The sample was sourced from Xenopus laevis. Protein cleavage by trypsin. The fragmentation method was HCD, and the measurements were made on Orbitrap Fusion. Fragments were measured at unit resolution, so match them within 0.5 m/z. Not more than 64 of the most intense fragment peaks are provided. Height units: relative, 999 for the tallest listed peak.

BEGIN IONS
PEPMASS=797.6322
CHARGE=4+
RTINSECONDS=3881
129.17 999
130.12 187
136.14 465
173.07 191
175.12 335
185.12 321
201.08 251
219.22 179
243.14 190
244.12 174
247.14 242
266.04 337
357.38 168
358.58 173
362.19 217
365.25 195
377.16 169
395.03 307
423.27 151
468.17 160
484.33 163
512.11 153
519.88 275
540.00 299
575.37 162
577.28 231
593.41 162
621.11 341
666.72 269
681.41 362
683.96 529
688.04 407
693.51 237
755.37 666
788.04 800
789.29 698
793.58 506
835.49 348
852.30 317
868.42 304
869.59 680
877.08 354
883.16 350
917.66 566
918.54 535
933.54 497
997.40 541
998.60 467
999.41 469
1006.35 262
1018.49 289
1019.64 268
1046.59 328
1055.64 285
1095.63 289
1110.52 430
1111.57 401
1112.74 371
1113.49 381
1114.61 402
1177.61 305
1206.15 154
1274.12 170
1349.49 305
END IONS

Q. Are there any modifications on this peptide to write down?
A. The answer is no.

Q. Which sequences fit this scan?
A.
1. HQEPETLKDLYNQDDNHLELGNFYVR, probability 99%

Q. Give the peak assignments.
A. 136.14 is imm. Y; 175.12 is y1; 219.22 is y3 2+; 266.04 is b2; 377.16 is b3-H2O; 395.03 is b3; 540.00 is b9 2+; 621.11 is b5; 681.41 is y11 2+; 693.51 is b17 3+; 755.37 is y6; 868.42 is y7; 917.66 is y15 2+; 997.40 is y8; 999.41 is y16 2+; 1055.64 is y17 2+; 1110.52 is y9; 1113.49 is y18 2+

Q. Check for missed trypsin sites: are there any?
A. The chain stayed uncut after K8, which makes 1.